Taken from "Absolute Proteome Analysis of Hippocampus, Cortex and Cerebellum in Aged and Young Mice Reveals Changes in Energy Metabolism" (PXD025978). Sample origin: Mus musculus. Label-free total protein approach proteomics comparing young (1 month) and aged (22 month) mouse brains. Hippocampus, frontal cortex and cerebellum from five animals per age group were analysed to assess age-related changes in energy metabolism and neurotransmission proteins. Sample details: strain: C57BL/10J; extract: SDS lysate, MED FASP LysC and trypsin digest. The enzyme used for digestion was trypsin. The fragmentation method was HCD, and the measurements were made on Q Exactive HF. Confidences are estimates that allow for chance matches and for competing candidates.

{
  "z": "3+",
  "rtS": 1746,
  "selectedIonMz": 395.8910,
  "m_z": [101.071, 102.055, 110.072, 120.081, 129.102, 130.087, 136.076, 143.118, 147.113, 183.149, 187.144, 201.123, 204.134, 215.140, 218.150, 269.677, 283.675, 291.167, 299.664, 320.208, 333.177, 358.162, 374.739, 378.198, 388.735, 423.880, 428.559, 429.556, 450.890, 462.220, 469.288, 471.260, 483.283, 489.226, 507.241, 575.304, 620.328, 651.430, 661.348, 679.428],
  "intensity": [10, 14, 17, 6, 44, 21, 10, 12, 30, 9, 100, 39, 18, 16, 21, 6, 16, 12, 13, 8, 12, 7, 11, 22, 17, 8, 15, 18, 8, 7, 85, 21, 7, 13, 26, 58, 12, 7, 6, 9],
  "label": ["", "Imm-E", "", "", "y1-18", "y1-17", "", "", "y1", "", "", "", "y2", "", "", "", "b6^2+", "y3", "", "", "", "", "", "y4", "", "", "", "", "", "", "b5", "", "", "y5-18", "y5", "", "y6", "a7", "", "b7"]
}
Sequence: LRAAGPLESSGK
Confidence in the match: 0.99
Precursor error: -0.1 ppm
Intensity explained: 42%
Bond coverage: 7 of 11
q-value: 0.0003
Order not shown by the fragments: L1-G5